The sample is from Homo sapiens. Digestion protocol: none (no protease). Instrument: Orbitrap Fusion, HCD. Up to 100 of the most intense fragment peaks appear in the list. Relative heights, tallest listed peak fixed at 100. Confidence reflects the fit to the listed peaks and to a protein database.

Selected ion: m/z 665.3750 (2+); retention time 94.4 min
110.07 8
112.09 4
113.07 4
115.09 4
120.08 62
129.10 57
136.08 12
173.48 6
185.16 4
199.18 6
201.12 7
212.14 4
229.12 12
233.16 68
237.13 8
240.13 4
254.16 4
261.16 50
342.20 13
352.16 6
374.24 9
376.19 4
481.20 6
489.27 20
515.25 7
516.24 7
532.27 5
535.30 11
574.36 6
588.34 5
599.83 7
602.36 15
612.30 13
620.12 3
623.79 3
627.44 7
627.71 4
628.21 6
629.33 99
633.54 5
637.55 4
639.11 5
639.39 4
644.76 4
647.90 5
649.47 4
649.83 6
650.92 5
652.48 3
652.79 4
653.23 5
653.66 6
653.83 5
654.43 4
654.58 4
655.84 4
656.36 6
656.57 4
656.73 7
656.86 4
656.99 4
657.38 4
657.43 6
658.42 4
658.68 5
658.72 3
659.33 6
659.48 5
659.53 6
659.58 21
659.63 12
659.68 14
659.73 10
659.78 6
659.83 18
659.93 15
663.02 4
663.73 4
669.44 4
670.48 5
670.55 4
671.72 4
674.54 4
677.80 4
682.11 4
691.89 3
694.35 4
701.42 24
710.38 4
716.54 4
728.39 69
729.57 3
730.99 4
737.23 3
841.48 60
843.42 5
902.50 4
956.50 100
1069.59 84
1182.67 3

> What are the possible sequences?
FLIDIVPRDEL (confident, 99%)

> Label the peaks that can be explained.
112.09 imm R-NH3; 120.08 imm F; 201.12 int ID-CO; 229.12 int ID; 233.16 a2; 254.16 int PR; 261.16 b2; 342.20 int LID; 374.24 b3; 489.27 b4; 515.25 y4-NH3; 532.27 y4; 574.36 a5; 599.83 b10^2; 602.36 b5; 612.30 y5-NH3; 629.33 y5; 656.36 parent-H2O^2; 656.86 parent-NH3^2; 701.42 b6; 710.38 y6-H2O; 728.39 y6; 841.48 y7; 956.50 y8; 1182.67 y10

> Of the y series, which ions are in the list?
y4, y5, y6, y7, y8 and y10.

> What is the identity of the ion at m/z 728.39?
Ion y6 is the peak at m/z 728.39: the last 6 residues (VPRDEL), charge 1+.